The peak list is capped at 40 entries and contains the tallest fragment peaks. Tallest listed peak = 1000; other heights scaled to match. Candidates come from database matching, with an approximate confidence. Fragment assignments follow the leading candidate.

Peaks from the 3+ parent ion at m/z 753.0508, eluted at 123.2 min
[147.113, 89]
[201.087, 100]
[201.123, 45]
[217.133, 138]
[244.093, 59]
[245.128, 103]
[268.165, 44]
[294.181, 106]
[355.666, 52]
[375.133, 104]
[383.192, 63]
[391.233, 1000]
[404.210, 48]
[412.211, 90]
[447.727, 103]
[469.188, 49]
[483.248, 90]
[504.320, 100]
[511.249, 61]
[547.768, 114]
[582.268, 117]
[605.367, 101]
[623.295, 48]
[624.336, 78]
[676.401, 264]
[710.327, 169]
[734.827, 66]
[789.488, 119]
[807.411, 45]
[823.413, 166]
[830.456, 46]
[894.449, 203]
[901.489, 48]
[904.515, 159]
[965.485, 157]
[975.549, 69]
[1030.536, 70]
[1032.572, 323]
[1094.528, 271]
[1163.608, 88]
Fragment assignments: 147.113 -> y1 +K, 294.181 -> y2 +F, 391.233 -> y3 +P, 504.320 -> y4 +I, 605.367 -> y5 +T, 676.401 -> y6 +A, 789.488 -> y7 +I, 904.515 -> y8 +D, 975.549 -> y9 +A, 1032.572 -> y10 +G, 1163.608 -> y11 +M, 469.188 -> b4, 582.268 -> b5 +I, 710.327 -> b6 +Q, 355.666 -> b6++, 823.413 -> b7 +L, 412.211 -> b7++, 894.449 -> b8 +A, 447.727 -> b8++, 965.485 -> b9 +A, 483.248 -> b9++, 1094.528 -> b10 +E, 547.768 -> b10++, 734.827 -> b14++, 830.456 -> b8-CH4SO, 901.489 -> b9-CH4SO, 1030.536 -> b10-CH4SO, 201.087 -> internal-AE, 217.133 -> internal-PF-CO, 244.093 -> internal-GAD, 245.128 -> internal-PF, 375.133 -> internal-MGAD, 623.295 -> internal-PM(+15.99)HIQ
Likeliest peptide: SPM(+15.99)HIQLAAEMGADIATIPFK
Estimated probability: 70%
Other possibilities: SPM(+15.99)HIQIAAEMGADIATIPFK (25%)
Mass alone cannot separate the I and L versions.
Observed mass: 2256.131 Da

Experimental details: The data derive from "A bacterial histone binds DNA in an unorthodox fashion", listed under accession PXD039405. Experimental condition: organism: Bdellovibrio bacteriovorus; material: cells; extract: whole cell extract; method: Q Exactive, HCD, 120 min gradient. Cleavage enzyme: trypsin. Peptide fragmentation: HCD.